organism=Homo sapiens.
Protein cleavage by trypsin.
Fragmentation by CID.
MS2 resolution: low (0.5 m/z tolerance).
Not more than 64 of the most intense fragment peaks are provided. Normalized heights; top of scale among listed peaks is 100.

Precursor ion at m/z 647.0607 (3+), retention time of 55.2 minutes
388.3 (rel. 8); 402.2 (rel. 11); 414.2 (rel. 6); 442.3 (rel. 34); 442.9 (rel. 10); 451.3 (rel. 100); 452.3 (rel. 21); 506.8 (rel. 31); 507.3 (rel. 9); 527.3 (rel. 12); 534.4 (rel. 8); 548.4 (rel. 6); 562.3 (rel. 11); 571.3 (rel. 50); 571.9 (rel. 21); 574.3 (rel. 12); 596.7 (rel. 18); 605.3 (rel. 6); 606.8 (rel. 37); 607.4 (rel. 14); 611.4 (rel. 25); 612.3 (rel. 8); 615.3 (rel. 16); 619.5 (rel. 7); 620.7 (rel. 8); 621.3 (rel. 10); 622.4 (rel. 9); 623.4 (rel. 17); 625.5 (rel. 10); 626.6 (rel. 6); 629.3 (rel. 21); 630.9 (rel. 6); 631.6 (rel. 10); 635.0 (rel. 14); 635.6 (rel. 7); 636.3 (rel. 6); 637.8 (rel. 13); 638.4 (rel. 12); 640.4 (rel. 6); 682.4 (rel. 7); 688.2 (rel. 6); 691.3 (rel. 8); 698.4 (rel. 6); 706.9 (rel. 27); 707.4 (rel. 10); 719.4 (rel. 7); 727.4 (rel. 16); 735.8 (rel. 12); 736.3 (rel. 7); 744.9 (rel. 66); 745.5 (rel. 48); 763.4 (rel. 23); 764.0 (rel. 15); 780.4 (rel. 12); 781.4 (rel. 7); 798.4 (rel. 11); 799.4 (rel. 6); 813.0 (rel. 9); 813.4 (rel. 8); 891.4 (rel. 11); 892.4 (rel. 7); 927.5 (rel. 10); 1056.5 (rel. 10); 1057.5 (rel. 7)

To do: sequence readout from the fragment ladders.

In neutral form, the 3+ precursor at m/z 647.0607 has a mass of 1938.160 Da.

b ions in order from the N-terminus, measured from a proton (1.007):
b? 414.2: +413.2 = an unread stretch
b? 527.3: +113.1 = L/I
b? 640.4: +113.1 = L/I
b? 727.4: +87.0 = S
b? 798.4: +71.0 = A
b? 927.5: +129.1 = E
b? 1056.5: +129.0 = E
From the end of the b ladder to the whole peptide (MH+, less water): 864.7 = tentatively K(+304.21) + K(+304.21)

That gives <gap 413.2>LLSAEE<gap 864.7>; these steps do not settle the rest. L is written for L/I.

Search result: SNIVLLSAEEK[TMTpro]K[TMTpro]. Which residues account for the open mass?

Gap 413.2 -> SNIV (413.227)
Gap 864.7 -> K[TMTpro]K[TMTpro] (864.604)
Whole peptide: calculated 1938.165 Da, measured 1938.160.

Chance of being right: 0.99
Marked peaks:
y1: 451.3
b11++: 744.9
y4++: 571.3
y5++: 606.8
y2++: 442.3
y3++: 506.8
y7++: 706.9
y8++: 763.4
y1 13C: 452.3
b7: 727.4
b5: 527.3
b8: 798.4
b9: 927.5
b10: 1056.5
y9++: 813.0
b10 13C: 1057.5
b4: 414.2
b8 13C: 799.4
b6: 640.4